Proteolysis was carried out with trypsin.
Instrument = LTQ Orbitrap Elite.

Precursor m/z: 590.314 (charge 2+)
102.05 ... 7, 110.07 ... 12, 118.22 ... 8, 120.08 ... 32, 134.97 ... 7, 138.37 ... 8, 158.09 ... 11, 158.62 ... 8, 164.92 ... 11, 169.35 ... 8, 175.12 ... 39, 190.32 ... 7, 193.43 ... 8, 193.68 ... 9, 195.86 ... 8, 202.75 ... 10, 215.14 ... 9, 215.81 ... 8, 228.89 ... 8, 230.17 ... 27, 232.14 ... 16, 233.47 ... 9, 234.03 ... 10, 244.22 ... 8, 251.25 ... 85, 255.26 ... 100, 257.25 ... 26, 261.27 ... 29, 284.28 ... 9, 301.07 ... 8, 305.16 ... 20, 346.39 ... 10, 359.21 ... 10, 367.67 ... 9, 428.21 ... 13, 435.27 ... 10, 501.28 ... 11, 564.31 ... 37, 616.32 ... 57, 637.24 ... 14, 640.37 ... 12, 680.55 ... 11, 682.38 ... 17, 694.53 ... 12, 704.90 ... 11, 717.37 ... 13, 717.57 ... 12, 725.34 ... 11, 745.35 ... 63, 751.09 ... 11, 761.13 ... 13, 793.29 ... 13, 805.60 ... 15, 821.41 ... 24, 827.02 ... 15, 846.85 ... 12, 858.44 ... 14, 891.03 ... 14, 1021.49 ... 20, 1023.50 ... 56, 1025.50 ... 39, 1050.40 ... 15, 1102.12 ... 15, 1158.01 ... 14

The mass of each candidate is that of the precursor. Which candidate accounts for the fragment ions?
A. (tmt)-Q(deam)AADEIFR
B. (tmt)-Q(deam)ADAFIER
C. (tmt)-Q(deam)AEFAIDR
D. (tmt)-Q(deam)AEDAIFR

A.

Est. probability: 99%
Fragment ions:
ion	m/z
b5	745.35
b4	616.32
y1	175.12
y4	564.31
imm F	120.08
intact tag	230.17
y7	821.41
y2-NH3	305.16
b6	858.44
a5	717.37
y1-NH3	158.09
b3	501.28
y3	435.27
b1	359.21
imm E	102.05